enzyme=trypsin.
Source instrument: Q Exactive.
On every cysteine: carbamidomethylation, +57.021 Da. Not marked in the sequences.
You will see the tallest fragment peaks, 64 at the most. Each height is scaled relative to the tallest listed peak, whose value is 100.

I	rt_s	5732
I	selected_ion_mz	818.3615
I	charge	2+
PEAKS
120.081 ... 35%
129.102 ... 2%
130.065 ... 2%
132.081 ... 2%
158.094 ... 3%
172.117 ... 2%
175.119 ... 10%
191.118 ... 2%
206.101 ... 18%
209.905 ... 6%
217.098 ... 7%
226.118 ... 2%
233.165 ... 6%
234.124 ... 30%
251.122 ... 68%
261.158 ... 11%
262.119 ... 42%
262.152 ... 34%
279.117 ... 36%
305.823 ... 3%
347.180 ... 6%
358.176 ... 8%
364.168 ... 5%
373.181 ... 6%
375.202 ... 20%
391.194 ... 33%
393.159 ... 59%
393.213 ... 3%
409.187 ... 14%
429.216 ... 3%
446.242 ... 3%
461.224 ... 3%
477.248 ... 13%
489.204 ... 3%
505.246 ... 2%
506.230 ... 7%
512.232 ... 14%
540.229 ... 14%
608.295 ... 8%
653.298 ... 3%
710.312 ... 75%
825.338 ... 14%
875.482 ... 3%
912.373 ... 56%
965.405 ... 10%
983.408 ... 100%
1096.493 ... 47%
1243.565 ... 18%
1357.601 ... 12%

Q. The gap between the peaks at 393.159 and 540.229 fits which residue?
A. Spacing 147.070 -> phenylalanine (F), residue mass 147.068.

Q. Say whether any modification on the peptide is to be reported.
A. No, nothing to report.

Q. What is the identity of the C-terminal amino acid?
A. The residue is arginine (R).

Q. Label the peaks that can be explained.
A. 175.119: y1 +R, 262.152: y2 +S, 391.194: y3 +E, 710.312: y6 +GFD, 825.338: y7 +D, 912.373: y8 +S, 983.408: y9 +A, 1096.493: y10 +L, 1243.565: y11 +F, 1357.601: y12 +N, 279.117: b2 +MF, 393.159: b3 +N, 540.229: b4 +F, 158.094: y1-NH3, 373.181: y3-H2O, 251.122: a2, 512.232: a4, 233.165: int FL-CO, 234.124: int FN-CO, 261.158: int FL, 262.119: int FN, 375.202: int NFL, 409.187: int FNF, 446.242: int NFLA, 120.081: immonium F

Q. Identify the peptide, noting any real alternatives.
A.
#1 MFNFLASDGFDESR | 99%

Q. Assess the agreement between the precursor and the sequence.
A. theoretical_mz=818.3590; error=+3.0 ppm.